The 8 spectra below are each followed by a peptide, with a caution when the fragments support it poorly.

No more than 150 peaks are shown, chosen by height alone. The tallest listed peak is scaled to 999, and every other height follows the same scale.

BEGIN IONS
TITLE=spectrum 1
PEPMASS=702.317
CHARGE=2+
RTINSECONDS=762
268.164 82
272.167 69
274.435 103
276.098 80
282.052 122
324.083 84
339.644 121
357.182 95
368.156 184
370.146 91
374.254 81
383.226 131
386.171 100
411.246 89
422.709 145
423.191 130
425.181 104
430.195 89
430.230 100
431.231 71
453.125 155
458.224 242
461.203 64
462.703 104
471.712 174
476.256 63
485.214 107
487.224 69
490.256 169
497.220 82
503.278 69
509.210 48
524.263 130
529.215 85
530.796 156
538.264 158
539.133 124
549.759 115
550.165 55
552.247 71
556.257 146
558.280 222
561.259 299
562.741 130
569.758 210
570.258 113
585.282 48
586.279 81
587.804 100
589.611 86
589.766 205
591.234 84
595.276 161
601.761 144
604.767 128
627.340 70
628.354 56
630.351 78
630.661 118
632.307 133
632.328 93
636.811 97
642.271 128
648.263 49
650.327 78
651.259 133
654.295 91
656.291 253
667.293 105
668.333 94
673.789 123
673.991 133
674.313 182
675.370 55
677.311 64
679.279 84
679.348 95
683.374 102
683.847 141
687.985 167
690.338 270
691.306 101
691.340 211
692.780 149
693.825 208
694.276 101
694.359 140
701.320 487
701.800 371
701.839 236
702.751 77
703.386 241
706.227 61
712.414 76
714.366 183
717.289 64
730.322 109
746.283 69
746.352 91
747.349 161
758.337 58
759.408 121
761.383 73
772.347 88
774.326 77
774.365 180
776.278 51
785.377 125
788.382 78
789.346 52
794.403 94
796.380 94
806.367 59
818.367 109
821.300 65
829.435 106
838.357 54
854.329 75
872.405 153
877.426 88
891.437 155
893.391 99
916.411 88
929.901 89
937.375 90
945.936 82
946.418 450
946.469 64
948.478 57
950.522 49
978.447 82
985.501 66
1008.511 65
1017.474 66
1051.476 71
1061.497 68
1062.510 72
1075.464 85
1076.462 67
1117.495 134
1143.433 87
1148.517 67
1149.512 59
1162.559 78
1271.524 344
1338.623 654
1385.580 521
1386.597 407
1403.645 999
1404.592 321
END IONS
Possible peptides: {"SLQEQADAAE[+57.0215]ER": "doubtful", "SLQEQADAAEE[+57.0215]R": "doubtful"}
Too few site-determining ions to place the modification firmly.
Measured neutral mass: 1402.619 Da
Labelled peaks (best match): 1403.645 is prec; 946.418 is y8; 561.259 is y4; 458.224 is b4; 632.307 is y5; 818.367 is y7; 430.230 is a4; 772.347 is b7; 1075.464 is y9; 586.279 is b5; 1076.462 is y9 13C

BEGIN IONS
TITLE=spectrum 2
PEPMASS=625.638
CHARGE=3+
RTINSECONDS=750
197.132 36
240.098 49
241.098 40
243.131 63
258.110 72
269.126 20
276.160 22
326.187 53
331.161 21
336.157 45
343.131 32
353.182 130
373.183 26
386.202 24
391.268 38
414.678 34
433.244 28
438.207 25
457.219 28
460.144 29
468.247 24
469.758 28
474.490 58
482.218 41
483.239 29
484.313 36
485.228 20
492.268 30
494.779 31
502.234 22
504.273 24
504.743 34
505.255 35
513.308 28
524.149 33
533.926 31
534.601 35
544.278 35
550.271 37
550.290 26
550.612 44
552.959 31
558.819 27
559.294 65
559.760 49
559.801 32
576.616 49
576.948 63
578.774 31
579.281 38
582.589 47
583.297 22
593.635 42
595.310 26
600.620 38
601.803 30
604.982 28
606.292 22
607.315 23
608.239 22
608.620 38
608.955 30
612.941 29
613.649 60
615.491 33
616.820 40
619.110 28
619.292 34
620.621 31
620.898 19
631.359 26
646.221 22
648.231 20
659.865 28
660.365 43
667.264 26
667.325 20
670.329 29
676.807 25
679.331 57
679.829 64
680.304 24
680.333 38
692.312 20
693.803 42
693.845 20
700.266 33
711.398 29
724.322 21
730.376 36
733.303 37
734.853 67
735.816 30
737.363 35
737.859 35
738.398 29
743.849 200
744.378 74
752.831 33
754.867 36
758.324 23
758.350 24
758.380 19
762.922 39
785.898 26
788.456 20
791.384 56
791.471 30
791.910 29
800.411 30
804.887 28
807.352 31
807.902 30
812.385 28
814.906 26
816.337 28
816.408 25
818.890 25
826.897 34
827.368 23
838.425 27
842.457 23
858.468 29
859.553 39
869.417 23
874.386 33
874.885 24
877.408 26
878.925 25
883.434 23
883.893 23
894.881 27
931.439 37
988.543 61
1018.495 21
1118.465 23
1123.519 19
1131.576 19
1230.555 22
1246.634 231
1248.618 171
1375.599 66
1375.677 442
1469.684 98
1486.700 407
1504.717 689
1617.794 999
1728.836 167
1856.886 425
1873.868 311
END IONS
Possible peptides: {"EQLEEEEEAKRN[+0.9840]LEK": "fairly confident"}
Formula: C77H127N21O33; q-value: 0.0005; Source protein: Myosin-9 (Myh9, Q8VDD5); Measured neutral mass: 1873.892 Da
Labelled peaks: 1617.794 is y13; 1504.717 is y12; 1375.677 is y11; 1486.700 is y12-H2O; 1246.634 is y10; 743.849 is b12++; 1728.836 is y14-NH3; 353.182 is b3-H2O; 258.110 is b2; 559.294 is y9++; 679.829 is y11-NH3++; 988.543 is y8; 679.331 is y11-H2O++; 791.384 is b13-H2O++; 240.098 is b2-H2O; 660.365 is y5; 482.218 is b4-H2O; 680.333 is y11-NH3++ 13C; 559.801 is y9++ 13C; 494.779 is y8++; 800.411 is y13-H2O++; 550.290 is y9-H2O++; 504.273 is y4; 758.324 is b6; 276.160 is y2; 788.456 is y6

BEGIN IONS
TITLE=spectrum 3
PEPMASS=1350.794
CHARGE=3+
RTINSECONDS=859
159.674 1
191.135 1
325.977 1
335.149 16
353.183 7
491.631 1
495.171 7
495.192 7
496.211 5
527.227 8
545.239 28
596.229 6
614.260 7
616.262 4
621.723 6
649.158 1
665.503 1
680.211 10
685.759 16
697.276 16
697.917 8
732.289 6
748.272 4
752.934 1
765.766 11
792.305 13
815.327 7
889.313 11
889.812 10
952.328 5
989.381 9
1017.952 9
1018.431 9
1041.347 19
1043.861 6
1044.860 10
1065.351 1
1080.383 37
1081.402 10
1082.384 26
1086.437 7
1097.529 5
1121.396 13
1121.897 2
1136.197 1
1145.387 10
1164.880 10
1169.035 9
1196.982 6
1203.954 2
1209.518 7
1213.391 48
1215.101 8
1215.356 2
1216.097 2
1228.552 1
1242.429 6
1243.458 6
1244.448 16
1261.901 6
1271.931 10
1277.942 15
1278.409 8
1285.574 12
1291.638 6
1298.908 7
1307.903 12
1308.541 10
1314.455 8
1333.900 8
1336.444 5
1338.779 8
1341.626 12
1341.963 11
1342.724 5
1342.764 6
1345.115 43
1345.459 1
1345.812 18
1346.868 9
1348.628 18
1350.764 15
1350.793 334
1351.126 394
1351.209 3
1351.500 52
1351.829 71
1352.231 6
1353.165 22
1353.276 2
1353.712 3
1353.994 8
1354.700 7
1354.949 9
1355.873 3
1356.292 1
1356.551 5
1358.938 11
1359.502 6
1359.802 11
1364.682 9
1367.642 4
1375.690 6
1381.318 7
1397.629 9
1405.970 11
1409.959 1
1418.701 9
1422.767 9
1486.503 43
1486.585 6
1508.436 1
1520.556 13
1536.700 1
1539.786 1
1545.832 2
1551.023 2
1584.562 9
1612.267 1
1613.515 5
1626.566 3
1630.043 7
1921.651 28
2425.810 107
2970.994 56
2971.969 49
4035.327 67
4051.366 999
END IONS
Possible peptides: {"PSC[+57.0215]VTSC[+57.0215]C[+57.0215]QPC[+57.0215]C[+57.0215]QPSC[+57.0215]C[+57.0215]GSSC[+57.0215]C[+57.0215]QPC[+57.0215]C[+57.0215]QTTC[+57.0215]C[+57.0215]R": "fairly confident"}
Formula: C145H236N52O58S13; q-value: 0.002; Measured neutral mass: 4049.360 Da
Labelled peaks: 1351.126 is prec+++ 13C; 1350.793 is prec+++; 2425.810 is y19; 2970.994 is y23; 1213.391 is y19++; 1345.115 is prec-NH3+++; 1080.383 is b9; 545.239 is b5; 1921.651 is y15; 1041.347 is y16++; 335.149 is y2; 697.276 is y5; 685.759 is y10++; 792.305 is b7; 765.766 is y11++; 889.313 is y13++; 1164.880 is y18++; 889.812 is y13++ 13C; 1145.387 is y8; 527.227 is b5-H2O; 1630.043 is y25++; 614.260 is b6-H2O; 495.171 is y3; 621.723 is y9++; 596.229 is y4; 1242.429 is y9; 952.328 is b8; 748.272 is internal PC[+57.0215]C[+57.0215]QTT; 1345.459 is prec-NH3+++ 13C

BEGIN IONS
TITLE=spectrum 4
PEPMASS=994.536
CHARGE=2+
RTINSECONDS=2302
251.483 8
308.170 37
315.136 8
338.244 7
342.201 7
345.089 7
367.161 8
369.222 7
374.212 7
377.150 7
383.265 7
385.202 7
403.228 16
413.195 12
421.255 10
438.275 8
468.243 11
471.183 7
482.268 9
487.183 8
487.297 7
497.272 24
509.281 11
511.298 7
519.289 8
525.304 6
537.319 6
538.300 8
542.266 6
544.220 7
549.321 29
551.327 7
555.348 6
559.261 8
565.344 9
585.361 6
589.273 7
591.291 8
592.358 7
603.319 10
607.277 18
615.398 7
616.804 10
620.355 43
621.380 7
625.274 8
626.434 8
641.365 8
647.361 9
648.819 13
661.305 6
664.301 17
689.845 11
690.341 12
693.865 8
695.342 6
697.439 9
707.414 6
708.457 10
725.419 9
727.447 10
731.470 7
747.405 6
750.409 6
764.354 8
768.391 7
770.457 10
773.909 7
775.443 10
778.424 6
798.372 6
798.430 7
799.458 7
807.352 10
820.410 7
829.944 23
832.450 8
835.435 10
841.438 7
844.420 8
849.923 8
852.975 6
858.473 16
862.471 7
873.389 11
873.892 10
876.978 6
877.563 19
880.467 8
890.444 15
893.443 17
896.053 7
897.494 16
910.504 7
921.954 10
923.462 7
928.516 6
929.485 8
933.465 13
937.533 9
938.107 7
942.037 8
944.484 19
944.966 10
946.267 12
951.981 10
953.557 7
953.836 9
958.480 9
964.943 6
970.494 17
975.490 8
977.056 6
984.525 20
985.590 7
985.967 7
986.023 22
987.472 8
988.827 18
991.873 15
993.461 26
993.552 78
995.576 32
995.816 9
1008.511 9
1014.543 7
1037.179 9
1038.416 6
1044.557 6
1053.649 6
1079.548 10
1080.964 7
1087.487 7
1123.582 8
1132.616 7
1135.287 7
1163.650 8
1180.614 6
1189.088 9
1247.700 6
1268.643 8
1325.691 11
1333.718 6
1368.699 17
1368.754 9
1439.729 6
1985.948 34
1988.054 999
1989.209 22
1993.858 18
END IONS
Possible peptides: {"H[+57.0215]LLQAPLDDAQEILQAR": "doubtful", "[+57.0215]-HLLQAPLDDAQEILQAR": "doubtful"}
Too few site-determining ions to place the modification firmly.
Measured neutral mass: 1987.057 Da
Labelled peaks (best match): 1988.054 is prec; 620.355 is b5; 308.170 is b2; 549.321 is b4; 986.023 is prec-NH3++; 1368.699 is y12; 897.494 is y16++; 603.319 is b5-NH3; 421.255 is b3; 832.450 is y15-NH3++; 910.504 is y8-H2O; 374.212 is y3; 487.297 is y4; 592.358 is a5; 928.516 is y8; 1439.729 is y13

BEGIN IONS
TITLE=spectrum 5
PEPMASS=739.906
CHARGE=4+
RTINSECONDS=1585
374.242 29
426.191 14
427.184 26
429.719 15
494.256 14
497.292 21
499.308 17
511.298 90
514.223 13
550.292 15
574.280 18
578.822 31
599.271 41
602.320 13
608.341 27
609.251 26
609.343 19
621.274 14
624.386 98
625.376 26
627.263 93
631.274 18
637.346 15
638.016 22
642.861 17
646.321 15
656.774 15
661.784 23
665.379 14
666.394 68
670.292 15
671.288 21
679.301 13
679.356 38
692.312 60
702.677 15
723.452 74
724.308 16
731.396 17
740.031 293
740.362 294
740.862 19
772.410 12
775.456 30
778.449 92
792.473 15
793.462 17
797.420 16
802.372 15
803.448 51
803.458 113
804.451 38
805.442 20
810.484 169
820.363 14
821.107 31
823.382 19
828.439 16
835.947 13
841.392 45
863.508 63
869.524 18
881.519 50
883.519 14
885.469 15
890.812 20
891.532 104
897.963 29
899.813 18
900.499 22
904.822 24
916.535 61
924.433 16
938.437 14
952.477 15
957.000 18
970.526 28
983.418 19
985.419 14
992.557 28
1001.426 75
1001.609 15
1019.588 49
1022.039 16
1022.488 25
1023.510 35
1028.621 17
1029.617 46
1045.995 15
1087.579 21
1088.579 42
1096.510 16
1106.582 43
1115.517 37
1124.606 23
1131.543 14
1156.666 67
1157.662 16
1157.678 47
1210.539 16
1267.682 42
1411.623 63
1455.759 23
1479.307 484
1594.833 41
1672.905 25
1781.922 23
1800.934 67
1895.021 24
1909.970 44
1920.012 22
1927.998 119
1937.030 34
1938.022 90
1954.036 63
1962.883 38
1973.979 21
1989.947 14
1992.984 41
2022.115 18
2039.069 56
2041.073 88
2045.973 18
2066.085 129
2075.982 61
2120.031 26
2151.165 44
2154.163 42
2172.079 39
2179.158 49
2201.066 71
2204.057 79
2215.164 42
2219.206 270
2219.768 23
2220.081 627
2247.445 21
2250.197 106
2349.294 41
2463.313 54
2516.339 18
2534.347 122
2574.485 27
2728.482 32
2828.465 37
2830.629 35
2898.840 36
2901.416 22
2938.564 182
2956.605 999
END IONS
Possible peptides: {"EVIRPAHILQEKEEQHQLAVNAYLK": "confident"}
Formula: C132H214N38O39; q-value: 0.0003; Source protein: Eukaryotic translation initiation factor 3 subunit A (Eif3a, P23116); Measured neutral mass: 2955.595 Da
Labelled peaks: 2956.605 is prec; 2066.085 is b17; 2534.347 is b22; 1927.998 is y16; 2250.197 is b19; 891.532 is y8; 778.449 is y7; 1938.022 is b16; 2041.073 is y17; 666.394 is b6; 1156.666 is y10; 916.535 is b8; 2463.313 is b21; 803.448 is b7; 1019.588 is y9; 2179.158 is b18; 1157.678 is y10 13C; 1029.617 is b9; 2151.165 is a18; 1909.970 is y16-H2O; 1267.682 is b22++; 2154.163 is y18; 2349.294 is b20; 804.451 is b7 13C; 2728.482 is y23; 578.822 is y10++; 775.456 is a7; 608.341 is y5; 1672.905 is b14; 1781.922 is y15-H2O; 1920.012 is b16-H2O; 609.343 is y5 13C; 899.813 is b23+++; 2516.339 is b22-H2O; 642.861 is y11++; 1157.662 is y10 13C; 828.439 is b14-NH3++; 835.947 is y14++

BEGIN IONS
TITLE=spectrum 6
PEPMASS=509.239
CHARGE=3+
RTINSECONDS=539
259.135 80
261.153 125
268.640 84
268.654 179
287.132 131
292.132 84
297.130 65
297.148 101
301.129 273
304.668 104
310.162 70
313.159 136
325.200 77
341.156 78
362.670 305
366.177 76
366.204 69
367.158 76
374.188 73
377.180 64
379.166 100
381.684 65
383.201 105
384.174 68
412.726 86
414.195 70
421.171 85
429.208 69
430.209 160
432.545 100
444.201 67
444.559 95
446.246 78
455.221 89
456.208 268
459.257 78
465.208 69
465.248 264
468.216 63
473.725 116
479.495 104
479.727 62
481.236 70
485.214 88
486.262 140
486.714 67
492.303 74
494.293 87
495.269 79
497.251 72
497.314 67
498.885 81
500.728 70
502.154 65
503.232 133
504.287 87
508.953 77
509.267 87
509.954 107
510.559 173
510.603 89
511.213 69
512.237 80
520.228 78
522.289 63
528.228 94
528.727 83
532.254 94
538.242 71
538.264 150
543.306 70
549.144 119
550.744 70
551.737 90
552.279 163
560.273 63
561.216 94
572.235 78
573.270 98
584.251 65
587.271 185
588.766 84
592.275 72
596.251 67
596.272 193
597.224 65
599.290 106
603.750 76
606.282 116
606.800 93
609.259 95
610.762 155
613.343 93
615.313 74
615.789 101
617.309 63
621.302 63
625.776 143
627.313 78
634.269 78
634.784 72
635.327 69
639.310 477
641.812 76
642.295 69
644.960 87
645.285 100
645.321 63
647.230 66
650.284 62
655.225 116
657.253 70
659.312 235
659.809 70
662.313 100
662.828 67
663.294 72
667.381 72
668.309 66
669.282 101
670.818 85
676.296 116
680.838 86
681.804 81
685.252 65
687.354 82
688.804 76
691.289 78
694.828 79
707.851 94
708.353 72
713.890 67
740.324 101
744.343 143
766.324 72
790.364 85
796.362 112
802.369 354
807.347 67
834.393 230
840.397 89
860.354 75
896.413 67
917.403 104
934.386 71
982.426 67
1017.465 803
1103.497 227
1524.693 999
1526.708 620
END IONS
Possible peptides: {"HASQK[+57.0215]DYSSGFGGK": "leaning"}
Measured neutral mass: 1524.695 Da
Labelled peaks: 639.310 is y7; 802.369 is y8; 362.670 is b6++; 465.248 is y5; 659.312 is y12++; 552.279 is y6; 503.232 is prec-H2O+++; 261.153 is y3; 917.403 is y9; 615.789 is y11++; 694.828 is y13++; 592.275 is b5-NH3; 550.744 is b10-H2O++; 659.809 is y12++ 13C; 444.201 is b7++; 621.302 is y7-H2O

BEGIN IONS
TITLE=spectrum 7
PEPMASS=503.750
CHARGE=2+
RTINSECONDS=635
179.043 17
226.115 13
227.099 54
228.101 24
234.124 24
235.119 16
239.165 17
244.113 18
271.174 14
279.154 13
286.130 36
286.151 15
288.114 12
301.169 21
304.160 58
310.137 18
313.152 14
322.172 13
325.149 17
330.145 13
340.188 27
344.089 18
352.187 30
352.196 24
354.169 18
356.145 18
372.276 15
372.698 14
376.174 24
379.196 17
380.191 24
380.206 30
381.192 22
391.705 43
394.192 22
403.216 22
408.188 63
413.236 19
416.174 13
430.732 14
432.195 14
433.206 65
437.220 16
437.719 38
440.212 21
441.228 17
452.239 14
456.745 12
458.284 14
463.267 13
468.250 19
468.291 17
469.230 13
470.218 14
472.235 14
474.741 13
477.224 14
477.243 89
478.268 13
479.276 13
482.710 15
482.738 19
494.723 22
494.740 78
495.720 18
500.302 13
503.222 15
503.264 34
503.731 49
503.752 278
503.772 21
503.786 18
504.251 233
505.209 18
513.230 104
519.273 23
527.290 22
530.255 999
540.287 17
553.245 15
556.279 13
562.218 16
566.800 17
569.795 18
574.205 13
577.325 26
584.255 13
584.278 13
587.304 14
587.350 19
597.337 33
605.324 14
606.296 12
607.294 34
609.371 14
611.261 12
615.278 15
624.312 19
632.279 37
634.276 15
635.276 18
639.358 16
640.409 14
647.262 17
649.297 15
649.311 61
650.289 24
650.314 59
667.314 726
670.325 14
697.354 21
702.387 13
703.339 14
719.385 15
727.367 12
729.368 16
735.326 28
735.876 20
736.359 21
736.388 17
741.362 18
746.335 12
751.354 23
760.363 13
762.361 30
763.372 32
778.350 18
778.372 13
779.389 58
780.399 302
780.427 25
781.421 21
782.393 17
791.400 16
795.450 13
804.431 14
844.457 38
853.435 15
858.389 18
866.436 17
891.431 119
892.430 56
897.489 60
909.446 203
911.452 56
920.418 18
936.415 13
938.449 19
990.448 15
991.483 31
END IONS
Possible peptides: {"PEIHPEER": "confident"}
Formula: C43H67N13O15; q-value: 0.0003; Source protein: Cold shock domain-containing protein E1 (Csde1, Q91W50); Measured neutral mass: 1005.485 Da
Labelled peaks: 530.255 is y4; 667.314 is y5; 780.399 is y6; 503.752 is prec++; 504.251 is prec++ 13C; 909.446 is y7; 891.431 is y7-H2O; 513.230 is y4-NH3; 477.243 is b4; 494.740 is prec-H2O++; 433.206 is y3; 649.311 is y5-H2O; 304.160 is y2; 892.430 is y7-H2O 13C; 227.099 is b2; 763.372 is y6-NH3; 340.188 is b3; 650.289 is y5-NH3; 380.191 is internal EIH; 356.145 is internal PEE; 235.119 is internal HP; 286.151 is y2-H2O; 703.339 is b6; 416.174 is y3-NH3; 322.172 is b3-H2O; 556.279 is b5-H2O

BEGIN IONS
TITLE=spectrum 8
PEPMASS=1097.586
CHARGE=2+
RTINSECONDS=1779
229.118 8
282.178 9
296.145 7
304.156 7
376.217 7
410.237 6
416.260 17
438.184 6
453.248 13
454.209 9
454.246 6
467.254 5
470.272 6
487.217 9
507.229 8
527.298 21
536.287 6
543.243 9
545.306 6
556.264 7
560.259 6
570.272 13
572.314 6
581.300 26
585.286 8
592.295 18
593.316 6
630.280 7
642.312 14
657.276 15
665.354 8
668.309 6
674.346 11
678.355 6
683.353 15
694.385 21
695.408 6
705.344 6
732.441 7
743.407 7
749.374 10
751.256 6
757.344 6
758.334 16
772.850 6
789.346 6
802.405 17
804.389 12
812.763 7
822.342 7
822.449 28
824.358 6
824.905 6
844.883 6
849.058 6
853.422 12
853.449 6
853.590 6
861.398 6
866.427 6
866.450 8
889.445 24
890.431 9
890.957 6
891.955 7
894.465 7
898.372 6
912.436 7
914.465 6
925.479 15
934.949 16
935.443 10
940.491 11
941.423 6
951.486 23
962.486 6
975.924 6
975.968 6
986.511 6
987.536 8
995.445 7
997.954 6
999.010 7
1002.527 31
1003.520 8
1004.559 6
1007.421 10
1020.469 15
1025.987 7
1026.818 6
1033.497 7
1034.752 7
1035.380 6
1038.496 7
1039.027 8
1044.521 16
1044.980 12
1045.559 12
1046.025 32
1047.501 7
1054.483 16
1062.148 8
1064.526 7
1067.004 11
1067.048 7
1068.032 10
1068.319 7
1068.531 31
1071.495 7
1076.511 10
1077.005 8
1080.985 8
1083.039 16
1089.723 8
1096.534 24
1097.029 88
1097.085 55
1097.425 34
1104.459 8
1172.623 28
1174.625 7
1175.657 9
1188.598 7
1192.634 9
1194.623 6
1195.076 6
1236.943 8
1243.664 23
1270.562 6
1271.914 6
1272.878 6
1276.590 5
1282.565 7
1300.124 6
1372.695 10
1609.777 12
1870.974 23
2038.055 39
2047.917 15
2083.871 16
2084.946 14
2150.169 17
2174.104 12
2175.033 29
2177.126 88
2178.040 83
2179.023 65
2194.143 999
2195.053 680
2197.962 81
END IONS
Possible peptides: {"[+57.0215]-VPAQQLQEAGILSQEELQR": "tentative"}
Measured neutral mass: 2193.157 Da
Labelled peaks: 2194.143 is prec; 2038.055 is y18; 1002.527 is y8; 1172.623 is y10; 822.449 is b7; 581.300 is b5; 889.445 is y7; 951.486 is b8; 1243.664 is y11; 527.298 is y4-H2O; 694.385 is b6; 802.405 is y6; 416.260 is y3; 453.248 is b4; 674.346 is y5; 1372.695 is y12; 1192.634 is b11; 1174.625 is b11-H2O; 962.486 is y17-NH3++; 545.306 is y4; 678.355 is y12-NH3++

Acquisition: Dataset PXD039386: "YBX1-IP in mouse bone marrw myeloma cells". Sample: Mus musculus. Conditions of this sample: material: bone marrow myeloma cells; treatment: immunoprecipitation with anti-YBX1 antibody; extract: YBX1 immunoprecipitate, in-gel trypsin digest. The protease used was trypsin. Recorded with CID fragmentation (instrument: Q Exactive HF).